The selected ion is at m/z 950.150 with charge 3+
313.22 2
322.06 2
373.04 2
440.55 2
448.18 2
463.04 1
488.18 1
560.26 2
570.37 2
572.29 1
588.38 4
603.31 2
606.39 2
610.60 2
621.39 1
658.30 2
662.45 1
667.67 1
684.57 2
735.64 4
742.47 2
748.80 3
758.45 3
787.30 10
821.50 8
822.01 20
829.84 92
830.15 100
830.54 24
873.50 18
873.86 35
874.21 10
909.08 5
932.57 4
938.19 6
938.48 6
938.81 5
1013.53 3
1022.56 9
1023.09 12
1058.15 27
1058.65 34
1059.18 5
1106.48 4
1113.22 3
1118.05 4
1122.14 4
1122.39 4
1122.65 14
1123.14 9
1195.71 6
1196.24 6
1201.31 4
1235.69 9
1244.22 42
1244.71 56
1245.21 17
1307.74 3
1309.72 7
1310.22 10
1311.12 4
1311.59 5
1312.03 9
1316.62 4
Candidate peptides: {"ETMPFQAEVQQLLQLMIHSLYSNK": "probable, 90%"}
Modifications: none
Molecular formula: C127H202N32O38S2
Theoretical neutral mass: 2847.4299 Da
Matched intensity: 40%
Backbone bonds with an ion: 7 of 23
Protein: Chaperone protein HtpG (htpG, A0A1E7YLV1)
Protein positions: 5-28
Fragment assignments:
b5-H2O 588.38
b13++ 758.45
b7-H2O 787.30
y21+++ 830.15
y7-H2O 830.54
y22+++ 873.86
y17-H2O++ 1013.53
y17++ 1022.56
y18++ 1058.15
y19++ 1122.39
y20++ 1195.71
y21++ 1244.22
y22++ 1309.72
y11-NH3 1316.62

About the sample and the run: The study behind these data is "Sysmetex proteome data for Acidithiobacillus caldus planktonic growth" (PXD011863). The origin of the sample is Acidithiobacillus caldus. The protein sample was treated with trypsin for digestion. Analysis was carried out on LTQ Orbitrap Elite. MS2 resolution: low (0.5 m/z tolerance).